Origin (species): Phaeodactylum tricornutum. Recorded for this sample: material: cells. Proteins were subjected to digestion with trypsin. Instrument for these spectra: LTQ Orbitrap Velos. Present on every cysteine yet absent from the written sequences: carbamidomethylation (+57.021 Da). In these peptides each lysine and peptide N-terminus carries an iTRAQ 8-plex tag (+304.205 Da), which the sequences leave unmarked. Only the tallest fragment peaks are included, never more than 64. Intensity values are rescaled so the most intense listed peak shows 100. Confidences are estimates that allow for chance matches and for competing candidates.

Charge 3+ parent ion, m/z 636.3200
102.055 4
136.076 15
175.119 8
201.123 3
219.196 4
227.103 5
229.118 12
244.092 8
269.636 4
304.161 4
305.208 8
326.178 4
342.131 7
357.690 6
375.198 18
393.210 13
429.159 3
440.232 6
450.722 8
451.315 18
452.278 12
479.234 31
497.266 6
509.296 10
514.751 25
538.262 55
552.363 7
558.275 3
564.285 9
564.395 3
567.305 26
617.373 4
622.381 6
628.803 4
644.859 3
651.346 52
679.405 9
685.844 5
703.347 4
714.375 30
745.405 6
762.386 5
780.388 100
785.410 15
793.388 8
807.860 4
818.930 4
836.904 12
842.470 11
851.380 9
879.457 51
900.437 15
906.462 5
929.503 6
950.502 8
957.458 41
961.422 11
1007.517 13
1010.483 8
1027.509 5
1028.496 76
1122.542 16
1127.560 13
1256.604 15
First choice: FN[+0.9840]FADGAVELYAER [0.99]
Chemical formula: C80[13C]7H127N20[15N]O27
Cleavages seen: 13 of 13
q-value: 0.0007
From protein: 40S ribosomal protein S3 (PTTT1_LOCUS48899, A0A8J9X6S6)
Organism: Phaeodactylum tricornutum
Precursor neutral mass: 1905.938 Da
Order taken from the database: none
Fragment annotation: imm E at 102.055; imm Y at 136.076; y1+ at 175.119; internal VE-CO at 201.123; internal VE at 229.118; internal ADG at 244.092; y4++ at 269.636; y2+ at 304.161; y5++ at 326.178; y3+ at 375.198; y7++ at 440.232; b1+ at 452.278; y4+ at 538.262; b2+ at 567.305; y5+ at 651.346; b3+ at 714.375; y6-H2O+ at 762.386; y6+ at 780.388; b4+ at 785.410; y7+ at 879.457; b5+ at 900.437; y8+ at 950.502; b6+ at 957.458; y9+ at 1007.517; b7-H2O+ at 1010.483; b7+ at 1028.496; y10+ at 1122.542; b8+ at 1127.560; b9+ at 1256.604